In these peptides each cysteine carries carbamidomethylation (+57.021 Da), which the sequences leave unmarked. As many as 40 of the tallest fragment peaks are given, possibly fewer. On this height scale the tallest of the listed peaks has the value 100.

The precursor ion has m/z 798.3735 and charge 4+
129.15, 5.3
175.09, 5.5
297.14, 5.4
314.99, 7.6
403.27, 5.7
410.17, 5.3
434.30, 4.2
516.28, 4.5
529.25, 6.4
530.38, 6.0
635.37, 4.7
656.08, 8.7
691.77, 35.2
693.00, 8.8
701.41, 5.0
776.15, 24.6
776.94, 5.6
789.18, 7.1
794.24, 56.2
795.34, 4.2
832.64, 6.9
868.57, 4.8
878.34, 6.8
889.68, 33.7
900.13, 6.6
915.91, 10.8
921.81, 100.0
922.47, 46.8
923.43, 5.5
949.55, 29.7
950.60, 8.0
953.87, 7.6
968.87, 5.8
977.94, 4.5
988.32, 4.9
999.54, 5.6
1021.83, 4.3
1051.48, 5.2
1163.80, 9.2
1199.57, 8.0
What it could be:
- QADLPPGDAPEGHEILTGGTRDDDAWTEAR [strong, 90%]
Calculated mass: 3189.4599 Da
Precursor error: +1.6 ppm
Matched intensity: 27%
Bonds covered: 4 of 29
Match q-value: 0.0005
Neutral mass: 3189.465 Da
Stretches of unproven order: Q1-D3, P5-A9, P10-A29
Matched peaks: y1 = 175.09; y21++ = 1163.80; y26+++ = 921.81; b3 = 314.99; y26-H2O+++ = 915.91; b3-H2O = 297.14; b4-H2O = 410.17

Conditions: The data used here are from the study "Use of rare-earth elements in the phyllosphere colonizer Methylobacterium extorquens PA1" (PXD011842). The sample was taken from Methylorubrum extorquens PA1. The sample: strain: PA1; material: bacterial cells. Proteins were cut into peptides with trypsin. Instrument: Orbitrap Fusion (fragmentation by HCD). Fragment masses are of low resolution, good to about 0.5 m/z.